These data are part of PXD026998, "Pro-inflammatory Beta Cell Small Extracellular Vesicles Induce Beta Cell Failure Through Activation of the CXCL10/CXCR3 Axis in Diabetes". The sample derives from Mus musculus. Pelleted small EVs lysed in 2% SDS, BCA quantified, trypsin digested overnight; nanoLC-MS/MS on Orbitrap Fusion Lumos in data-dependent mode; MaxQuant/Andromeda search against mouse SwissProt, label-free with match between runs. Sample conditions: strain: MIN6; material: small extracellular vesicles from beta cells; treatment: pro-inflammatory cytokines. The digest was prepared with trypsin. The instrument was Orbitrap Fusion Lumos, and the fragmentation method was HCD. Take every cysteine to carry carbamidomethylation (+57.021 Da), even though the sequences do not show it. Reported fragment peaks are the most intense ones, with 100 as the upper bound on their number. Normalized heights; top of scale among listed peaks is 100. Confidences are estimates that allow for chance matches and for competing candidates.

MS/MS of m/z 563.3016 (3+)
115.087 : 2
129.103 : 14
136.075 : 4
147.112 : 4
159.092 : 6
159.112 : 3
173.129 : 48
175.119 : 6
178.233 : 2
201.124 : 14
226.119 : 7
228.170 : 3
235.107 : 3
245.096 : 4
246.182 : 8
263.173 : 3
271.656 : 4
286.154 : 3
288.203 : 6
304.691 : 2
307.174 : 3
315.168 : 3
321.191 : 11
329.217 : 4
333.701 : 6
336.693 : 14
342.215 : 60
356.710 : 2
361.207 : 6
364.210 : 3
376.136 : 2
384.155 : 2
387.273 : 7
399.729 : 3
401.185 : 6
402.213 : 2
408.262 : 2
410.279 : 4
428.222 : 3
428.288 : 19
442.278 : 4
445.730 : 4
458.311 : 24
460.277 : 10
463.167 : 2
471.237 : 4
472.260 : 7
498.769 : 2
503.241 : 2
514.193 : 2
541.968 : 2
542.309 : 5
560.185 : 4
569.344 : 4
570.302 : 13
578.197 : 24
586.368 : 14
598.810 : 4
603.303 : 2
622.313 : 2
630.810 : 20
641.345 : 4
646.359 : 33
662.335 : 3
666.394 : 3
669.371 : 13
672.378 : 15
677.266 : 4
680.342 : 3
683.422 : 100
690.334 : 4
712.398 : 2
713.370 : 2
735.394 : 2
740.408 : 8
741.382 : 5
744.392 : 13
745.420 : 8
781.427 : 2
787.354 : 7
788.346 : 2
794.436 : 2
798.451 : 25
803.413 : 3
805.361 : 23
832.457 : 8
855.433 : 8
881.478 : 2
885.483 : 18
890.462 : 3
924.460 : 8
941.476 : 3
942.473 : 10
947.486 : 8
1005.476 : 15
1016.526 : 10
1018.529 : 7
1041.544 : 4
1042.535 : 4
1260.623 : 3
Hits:
#1 TVKVPM[Oxidation]MSDPQAVLR, 99%
Modifications: oxidation on M6; Precursor error: +1.9 ppm; Matched intensity: 62%; Taxon: Bos taurus; Neutral mass: 1686.883 Da
Assigned peaks:
- 175.119: y1+ +R
- 288.203: y2+ +L
- 387.273: y3+ +V
- 458.311: y4+ +A
- 586.368: y5+ +Q
- 683.422: y6+ +P
- 342.215: y6++
- 798.451: y7+ +D
- 399.729: y7++
- 885.483: y8+ +S
- 1016.526: y9+ +M
- 1260.623: y11+ +PM[Oxidation]
- 630.810: y11++
- 680.342: y12++ +V
- 744.392: y13++ +K
- 201.124: b2+ +TV
- 329.217: b3+ +K
- 428.288: b4+ +V
- 263.173: b5++ +P
- 672.378: b6+ +M[Oxidation]
- 336.693: b6++
- 803.413: b7+ +M
- 402.213: b7++
- 445.730: b8++ +S
- 1005.476: b9+ +D
- 503.241: b9++
- 569.344: y5-NH3+
- 666.394: y6-NH3+
- 333.701: y6-NH3++
- 781.427: y7-NH3+
- 598.810: y11-CH4SO++
- 712.398: y13-CH4SO++
- 735.394: y13-H2O++
- 410.279: b4-H2O+
- 941.476: b9-CH4SO+
- 173.129: a2+
- 541.968: parent-CH4SO+++
- 226.119: int(PQ)
- 228.170: int(VK)
- 245.096: int(PM[Oxidation])
- 376.136: int(PM[Oxidation]M)
- 463.167: int(PM[Oxidation]MS)
- 472.260: int(KVPM[Oxidation])
- 578.197: int(PM[Oxidation]MSD)
Probable co-eluting peptide: GQREVVADSVWVDVK (3+, m/z 562.97): y1+ 147.112, y2+ 246.182, y3+ 361.207, y4+ 460.277, b4+ 471.237, b5+ 570.302, y5+ 646.359, b6+ 669.371, b7+ 740.408, y7+ 832.457, b8+ 855.433, b9+ 942.473, y8+ 947.486, y9+ 1018.529